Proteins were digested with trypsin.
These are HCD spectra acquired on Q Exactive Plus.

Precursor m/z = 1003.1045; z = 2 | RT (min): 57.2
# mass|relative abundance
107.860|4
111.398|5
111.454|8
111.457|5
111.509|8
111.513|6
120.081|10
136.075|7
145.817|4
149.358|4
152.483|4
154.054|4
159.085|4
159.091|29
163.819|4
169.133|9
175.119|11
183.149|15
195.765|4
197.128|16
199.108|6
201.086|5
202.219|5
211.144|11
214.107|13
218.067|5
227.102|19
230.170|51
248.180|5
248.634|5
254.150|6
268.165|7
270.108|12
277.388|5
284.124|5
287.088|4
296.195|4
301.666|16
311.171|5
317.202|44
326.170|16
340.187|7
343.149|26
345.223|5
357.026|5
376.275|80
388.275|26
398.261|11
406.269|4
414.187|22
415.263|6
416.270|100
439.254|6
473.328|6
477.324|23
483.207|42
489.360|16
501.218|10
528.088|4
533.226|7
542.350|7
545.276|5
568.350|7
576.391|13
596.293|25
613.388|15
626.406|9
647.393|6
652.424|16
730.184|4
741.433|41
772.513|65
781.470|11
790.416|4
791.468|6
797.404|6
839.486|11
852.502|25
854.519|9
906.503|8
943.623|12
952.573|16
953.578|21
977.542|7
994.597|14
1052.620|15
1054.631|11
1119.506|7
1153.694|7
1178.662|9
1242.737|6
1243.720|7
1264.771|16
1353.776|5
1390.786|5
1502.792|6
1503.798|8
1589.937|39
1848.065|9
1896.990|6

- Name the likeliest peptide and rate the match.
  (+229.16)-SVPIDLVTVAEYLK(+229.16) [99%]

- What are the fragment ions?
  376.275  y1
489.360  y2
652.424  y3
781.470  y4
852.502  y5
1052.620  y7
1264.771  y9
1589.937  y12
317.202  b1
416.270  b2
626.406  b4
741.433  b5
854.519  b6
953.578  b7
1054.631  b8
1153.694  b9
1353.776  b11
398.261  b2-H2O
388.275  a2
994.597  precursor-NH3++
326.170  int PID
439.254  int PIDL
136.075  imm. Y
230.170  intact tag

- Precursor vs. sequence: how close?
  Expected m/z 1003.1029; deviation +1.6 ppm.